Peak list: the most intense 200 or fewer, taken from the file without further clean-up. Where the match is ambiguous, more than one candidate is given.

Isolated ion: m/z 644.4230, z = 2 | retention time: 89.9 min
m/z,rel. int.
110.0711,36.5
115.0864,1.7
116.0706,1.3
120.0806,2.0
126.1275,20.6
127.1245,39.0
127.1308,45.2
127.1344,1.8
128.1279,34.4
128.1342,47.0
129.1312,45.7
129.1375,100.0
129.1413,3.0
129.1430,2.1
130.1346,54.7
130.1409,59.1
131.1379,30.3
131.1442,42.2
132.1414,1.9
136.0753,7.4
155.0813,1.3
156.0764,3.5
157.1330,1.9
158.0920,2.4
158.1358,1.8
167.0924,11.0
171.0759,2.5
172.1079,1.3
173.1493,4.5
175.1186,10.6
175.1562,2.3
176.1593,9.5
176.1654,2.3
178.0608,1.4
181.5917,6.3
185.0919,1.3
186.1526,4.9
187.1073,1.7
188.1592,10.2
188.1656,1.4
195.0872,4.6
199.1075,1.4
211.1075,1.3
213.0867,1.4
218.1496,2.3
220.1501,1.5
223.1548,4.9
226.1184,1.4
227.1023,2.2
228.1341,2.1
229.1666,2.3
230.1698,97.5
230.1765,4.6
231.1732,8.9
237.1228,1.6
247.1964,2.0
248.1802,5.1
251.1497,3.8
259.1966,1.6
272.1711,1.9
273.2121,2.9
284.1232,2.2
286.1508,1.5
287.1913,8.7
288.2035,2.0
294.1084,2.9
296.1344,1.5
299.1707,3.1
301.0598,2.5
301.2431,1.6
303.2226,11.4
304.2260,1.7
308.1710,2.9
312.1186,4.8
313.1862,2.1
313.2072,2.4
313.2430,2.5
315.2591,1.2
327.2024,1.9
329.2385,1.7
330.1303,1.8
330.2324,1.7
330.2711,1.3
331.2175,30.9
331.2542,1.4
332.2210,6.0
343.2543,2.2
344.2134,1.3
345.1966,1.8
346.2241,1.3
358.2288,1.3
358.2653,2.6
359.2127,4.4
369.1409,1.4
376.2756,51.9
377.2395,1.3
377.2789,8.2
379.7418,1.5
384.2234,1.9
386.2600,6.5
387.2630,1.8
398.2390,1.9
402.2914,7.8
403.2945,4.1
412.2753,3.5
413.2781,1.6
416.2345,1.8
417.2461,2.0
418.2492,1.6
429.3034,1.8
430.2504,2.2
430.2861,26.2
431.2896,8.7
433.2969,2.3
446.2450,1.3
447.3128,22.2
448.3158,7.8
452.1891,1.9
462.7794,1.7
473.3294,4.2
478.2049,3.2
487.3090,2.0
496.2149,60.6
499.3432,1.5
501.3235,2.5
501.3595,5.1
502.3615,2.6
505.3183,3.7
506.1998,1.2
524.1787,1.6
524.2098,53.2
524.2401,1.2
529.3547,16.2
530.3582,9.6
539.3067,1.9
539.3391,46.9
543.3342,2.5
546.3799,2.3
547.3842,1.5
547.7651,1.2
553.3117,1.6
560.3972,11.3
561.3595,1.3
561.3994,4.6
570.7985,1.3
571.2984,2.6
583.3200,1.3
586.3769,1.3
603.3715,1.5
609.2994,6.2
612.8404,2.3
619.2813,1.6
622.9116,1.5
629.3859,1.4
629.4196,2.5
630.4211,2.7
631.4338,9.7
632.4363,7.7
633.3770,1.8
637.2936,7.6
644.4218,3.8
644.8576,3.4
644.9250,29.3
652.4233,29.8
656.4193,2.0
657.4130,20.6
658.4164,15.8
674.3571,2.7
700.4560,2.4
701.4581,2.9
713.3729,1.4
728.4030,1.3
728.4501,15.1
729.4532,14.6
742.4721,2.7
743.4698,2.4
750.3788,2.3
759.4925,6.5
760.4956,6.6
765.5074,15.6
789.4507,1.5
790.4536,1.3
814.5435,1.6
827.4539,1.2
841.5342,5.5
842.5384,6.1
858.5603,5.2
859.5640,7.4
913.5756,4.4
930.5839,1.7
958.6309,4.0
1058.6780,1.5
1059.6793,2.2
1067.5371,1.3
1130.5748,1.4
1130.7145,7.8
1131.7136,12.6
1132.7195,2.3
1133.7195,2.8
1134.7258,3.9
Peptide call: (+229.16)-TVVQAIAK(+229.16) (near certain, 99%)
PTMs: a TMT 6/10/11-plex tag on the N-terminus and a TMT 6/10/11-plex tag on K8 | Precursor error: -1.0 ppm | Explained intensity: 60% | Bond coverage: 7 of 7
Peak identities: 129.1375 [reporter ion]; 230.1698 [intact tag]; 130.1409 [reporter ion]; 130.1346 [reporter ion]; 376.2756 [y1]; 128.1342 [reporter ion]; 129.1312 [reporter ion]; 127.1308 [reporter ion]; 131.1442 [reporter ion]; 127.1245 [reporter ion]; 128.1279 [reporter ion]; 331.2175 [b1]; 131.1379 [reporter ion]; 430.2861 [b2]; 447.3128 [y2]; 126.1275 [reporter ion]; 657.4130 [b4]; 529.3547 [b3]; 658.4164 [b4 iso1]; 728.4501 [b5]; 303.2226 [a1]; 560.3972 [y3]; 631.4338 [y4]; 530.3582 [b3 iso1]; 231.1732 [intact tag iso1]; 431.2896 [b2 iso1]; 377.2789 [y1 iso1]; 402.2914 [a2]; 448.3158 [y2 iso1]; 632.4363 [y4 iso1]; 759.4925 [y5]; 332.2210 [b1 iso1]; 841.5342 [b6]; 858.5603 [y6]; 501.3595 [a3]; 561.3994 [y3 iso1]; 403.2945 [a2 iso1]; 644.4218 [precursor^2]; 412.2753 [b2-18]; 299.1707 [int(VQA)]; 129.1413 [reporter ion]; 742.4721 [y5-17]; 502.3615 [a3 iso1]; 358.2653 [y1-18]; 629.4196 [a4]; 743.4698 [y5-17 iso1]; 700.4560 [a5]; 313.1862 [int(QAI)]; 129.1430 [reporter ion]; 132.1414 [reporter ion iso1]; 384.2234 [int(QAIA)]; 327.2024 [int(VVQ)]; 398.2390 [int(VVQA)]; 127.1344 [reporter ion]; 429.3034 [y2-18]; 304.2260 [a1 iso1]; 413.2781 [b2-18 iso1]

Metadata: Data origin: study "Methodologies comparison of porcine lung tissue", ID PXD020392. The origin of the sample is Sus scrofa domesticus. Sample details: material: lung tissue; tmt mix: control and hydrogen sulfide inhalation lung samples; fraction: fraction 4. The protein sample was treated with trypsin for digestion. Instrument = Orbitrap Fusion Lumos; fragmentation = HCD.